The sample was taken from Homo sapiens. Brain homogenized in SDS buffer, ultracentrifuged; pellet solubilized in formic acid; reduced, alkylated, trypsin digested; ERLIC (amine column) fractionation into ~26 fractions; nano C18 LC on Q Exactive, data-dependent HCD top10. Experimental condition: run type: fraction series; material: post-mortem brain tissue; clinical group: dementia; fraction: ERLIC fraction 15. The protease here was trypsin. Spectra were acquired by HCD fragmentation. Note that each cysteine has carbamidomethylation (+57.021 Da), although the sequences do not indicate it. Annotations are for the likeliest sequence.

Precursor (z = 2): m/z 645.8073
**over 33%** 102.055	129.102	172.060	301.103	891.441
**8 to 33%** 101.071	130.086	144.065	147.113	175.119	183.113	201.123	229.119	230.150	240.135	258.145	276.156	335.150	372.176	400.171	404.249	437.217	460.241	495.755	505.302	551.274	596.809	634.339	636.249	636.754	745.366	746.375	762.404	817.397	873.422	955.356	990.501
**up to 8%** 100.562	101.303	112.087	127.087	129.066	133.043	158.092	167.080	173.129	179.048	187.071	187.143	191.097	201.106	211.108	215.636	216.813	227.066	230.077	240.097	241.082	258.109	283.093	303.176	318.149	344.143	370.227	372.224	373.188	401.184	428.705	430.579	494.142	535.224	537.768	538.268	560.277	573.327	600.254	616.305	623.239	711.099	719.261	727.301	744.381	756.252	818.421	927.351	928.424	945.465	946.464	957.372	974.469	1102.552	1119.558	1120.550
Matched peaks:
imm. Q	101.071
imm. E	102.055
y1-H2O	129.102
y1-NH3	130.086
a1	144.065
y1	147.113
b1	172.060
int. EV-CO	201.123
int. EV-H2O	211.108
int. EV	229.119
int. TK	230.150
int. EQ-H2O	240.097
int. EQ	258.109
y2-H2O	258.145
y2	276.156
b2-H2O	283.093
b2	301.103
a3	372.176
y6-NH3++	373.188
b3	400.171
y3	404.249
y7-H2O++	437.217
y8++	495.755
y4	505.302
y9-H2O++	551.274
y9++	560.277
y5	634.339
y6-H2O	744.381
y6-NH3	745.366
y6	762.404
y7-H2O	873.422
y7	891.441
y8	990.501
y9	1119.558
Peptide call: (ac)-EEVEQETKEK
Probability: 99%
Monoisotopic mass: 1289.5987 Da
Error: +1.0 ppm
Intensity explained: 66%
Protein match: Neurofilament medium polypeptide (NEFM, P07197)
Taxon: Homo sapiens
Measured neutral mass: 1289.600 Da
Residues whose order the peaks leave open: none